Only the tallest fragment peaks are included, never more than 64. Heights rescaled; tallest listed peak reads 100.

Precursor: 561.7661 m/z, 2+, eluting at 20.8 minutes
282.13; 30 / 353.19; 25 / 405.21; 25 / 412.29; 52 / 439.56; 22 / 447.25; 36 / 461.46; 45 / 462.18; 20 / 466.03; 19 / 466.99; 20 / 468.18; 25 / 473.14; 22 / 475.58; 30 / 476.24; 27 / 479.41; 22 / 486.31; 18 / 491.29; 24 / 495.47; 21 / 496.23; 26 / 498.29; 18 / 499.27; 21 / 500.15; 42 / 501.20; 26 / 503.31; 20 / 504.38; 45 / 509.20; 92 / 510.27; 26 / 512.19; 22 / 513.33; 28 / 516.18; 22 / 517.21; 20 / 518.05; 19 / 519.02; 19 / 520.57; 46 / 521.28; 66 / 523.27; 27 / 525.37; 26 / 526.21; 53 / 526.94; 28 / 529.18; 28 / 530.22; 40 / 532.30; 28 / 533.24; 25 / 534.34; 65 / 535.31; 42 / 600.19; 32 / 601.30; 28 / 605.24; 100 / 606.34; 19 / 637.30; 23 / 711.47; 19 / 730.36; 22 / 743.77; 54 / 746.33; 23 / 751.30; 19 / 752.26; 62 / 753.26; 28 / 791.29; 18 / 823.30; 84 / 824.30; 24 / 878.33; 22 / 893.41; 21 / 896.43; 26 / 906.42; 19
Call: EAVAM[+15.9949]ESYAK[+8.0142]
Confidence: 99%
Chemical formula: C41[13C]6H75N9[15N]2O18S | Calculated mass: 1121.5154 Da | Error: +2.0 ppm | Species: Homo sapiens | Neutral mass: 1121.518 Da | Stretches of unproven order: E1-V3, S7-K10
Peak labels: y4 (476.24) | y5 +E (605.24) | y6 +M[+15.9949] (752.26) | y7 +A (823.30) | y7^2 (412.29) | b3-18 (282.13) | b4-18 (353.19) | b5-18 (500.15) | y5+i (606.34) | y6+i (753.26) | y7+i (824.30)

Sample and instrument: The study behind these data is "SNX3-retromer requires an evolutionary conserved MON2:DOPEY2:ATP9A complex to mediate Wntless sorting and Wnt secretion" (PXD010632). The sample analysed here came from Homo sapiens. Sample details: strain: RPE-1; material: cell lysate; extract: GFP nanotrap immunoprecipitation; silac channels: GFP (light), GFP-SNX3 (medium), GFP-SNX12 (heavy). Digestion protease: trypsin. The measurements used LTQ Orbitrap Velos as the mass spectrometer and CID for fragmentation. Fragments were measured at unit resolution, so match them within 0.5 m/z.